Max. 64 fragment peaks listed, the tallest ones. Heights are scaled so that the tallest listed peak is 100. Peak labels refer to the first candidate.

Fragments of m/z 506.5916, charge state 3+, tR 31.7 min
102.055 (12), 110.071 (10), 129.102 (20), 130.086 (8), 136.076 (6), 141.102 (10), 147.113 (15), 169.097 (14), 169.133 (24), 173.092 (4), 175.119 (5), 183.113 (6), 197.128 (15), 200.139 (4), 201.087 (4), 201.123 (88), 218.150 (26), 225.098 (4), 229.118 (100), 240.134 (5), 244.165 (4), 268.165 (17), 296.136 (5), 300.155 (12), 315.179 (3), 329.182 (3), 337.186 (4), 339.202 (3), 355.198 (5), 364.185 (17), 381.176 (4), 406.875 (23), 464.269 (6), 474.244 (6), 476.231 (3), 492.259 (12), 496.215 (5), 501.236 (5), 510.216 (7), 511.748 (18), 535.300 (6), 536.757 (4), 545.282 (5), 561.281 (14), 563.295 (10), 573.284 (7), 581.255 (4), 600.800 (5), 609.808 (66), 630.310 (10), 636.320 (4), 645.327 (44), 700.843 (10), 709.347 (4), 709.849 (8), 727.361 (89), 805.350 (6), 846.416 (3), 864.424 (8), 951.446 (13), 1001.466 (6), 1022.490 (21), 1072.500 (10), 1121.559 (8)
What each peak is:
m/z 147.113: y1
m/z 218.150: y2
m/z 476.231: y4
m/z 573.284: y5
m/z 630.310: y6
m/z 727.361: y7
m/z 364.185: y7^2+
m/z 864.424: y8
m/z 951.446: y9
m/z 1022.490: y10
m/z 511.748: y10^2+
m/z 1121.559: y11
m/z 561.281: y11^2+
m/z 609.808: y12^2+
m/z 406.875: y12^3+
m/z 645.327: y13^2+
m/z 709.849: y14^2+
m/z 229.118: b2
m/z 300.155: b3
m/z 129.102: y1-H2O
m/z 130.086: y1-NH3
m/z 200.139: y2-H2O
m/z 329.182: y3-H2O
m/z 709.347: y7-H2O
m/z 846.416: y8-H2O
m/z 600.800: y12-H2O^2+
m/z 636.320: y13-H2O^2+
m/z 700.843: y14-H2O^2+
m/z 201.123: a2
m/z 141.102: int(AP-CO)
m/z 169.097: int(AP)
m/z 169.133: int(PV-CO)
m/z 173.092: int(EA-CO)
m/z 197.128: int(PV)
m/z 201.087: int(EA)
m/z 225.098: int(SH)
m/z 268.165: int(APV)
m/z 296.136: int(ASH)
m/z 339.202: int(APVA)
m/z 355.198: int(PVAS)
m/z 381.176: int(PGPE)
m/z 492.259: int(PVASH)
m/z 510.216: int(PGPEE)
m/z 581.255: int(PGPEEA)
m/z 102.055: immonium E
m/z 110.071: immonium H
Candidate peptides:
1) VEAPVASHPGPEEAK (prob. 99%)
Modifications: none | Theoretical neutral mass: 1516.7522 Da | Precursor mass error: +0.5 ppm | Matched intensity: 89% | Backbone bonds with an ion: 13 of 14 | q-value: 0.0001 | Precursor neutral mass: 1516.753 Da | Residues the ladder does not order: none

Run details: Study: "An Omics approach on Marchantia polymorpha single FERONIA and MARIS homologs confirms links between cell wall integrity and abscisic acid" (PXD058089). The sample comes from Marchantia polymorpha. Sample conditions: run type: fraction series; material: thallus with rhizoids; pooled conditions: Tak-1, Tak-2, Mpfer-1, Mpmri-1; extract: strong cation exchange fractionation; fraction: SCX fraction 6. For digestion, trypsin was used. Recorded with HCD fragmentation (instrument: Q Exactive Plus).